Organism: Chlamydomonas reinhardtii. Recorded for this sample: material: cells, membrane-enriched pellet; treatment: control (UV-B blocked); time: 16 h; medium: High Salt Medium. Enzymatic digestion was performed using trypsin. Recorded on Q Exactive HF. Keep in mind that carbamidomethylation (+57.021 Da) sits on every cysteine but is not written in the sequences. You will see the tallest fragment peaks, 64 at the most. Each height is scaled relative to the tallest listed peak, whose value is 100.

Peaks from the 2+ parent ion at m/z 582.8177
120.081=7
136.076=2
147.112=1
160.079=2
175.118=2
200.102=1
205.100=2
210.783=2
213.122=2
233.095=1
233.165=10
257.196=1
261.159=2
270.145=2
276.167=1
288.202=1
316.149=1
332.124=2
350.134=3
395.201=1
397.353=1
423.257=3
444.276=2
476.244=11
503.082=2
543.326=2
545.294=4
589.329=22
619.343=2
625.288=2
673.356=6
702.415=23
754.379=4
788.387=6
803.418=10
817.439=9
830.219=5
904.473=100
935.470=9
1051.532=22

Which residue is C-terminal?
Threonine, T.

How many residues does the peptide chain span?
10 amino acid residues.

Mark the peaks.
120.081 -> imm F; 233.165 -> a_2; 261.159 -> b_2; 276.167 -> y_2; 316.149 -> int. SDI; 332.124 -> int. FSD-H2O; 350.134 -> int. FSD; 476.244 -> y_4; 589.329 -> y_5; 702.415 -> y_6; 817.439 -> y_7; 904.473 -> y_8; 1051.532 -> y_9

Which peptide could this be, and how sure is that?
LFSDIIAERT [near certain]

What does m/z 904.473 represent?
The ion observed at m/z 904.473 is y_8. It represents the last 8 residues (SDIIAERT), charge 1+.

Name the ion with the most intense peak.
The ion at m/z 904.473 is y_8, corresponding to the last 8 residues (SDIIAERT), charge 1+.

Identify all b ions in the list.
b2.

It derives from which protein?
Complex III subunit 9 (CHLRE_11g468950v5, A8JC51), residues 51 to 60.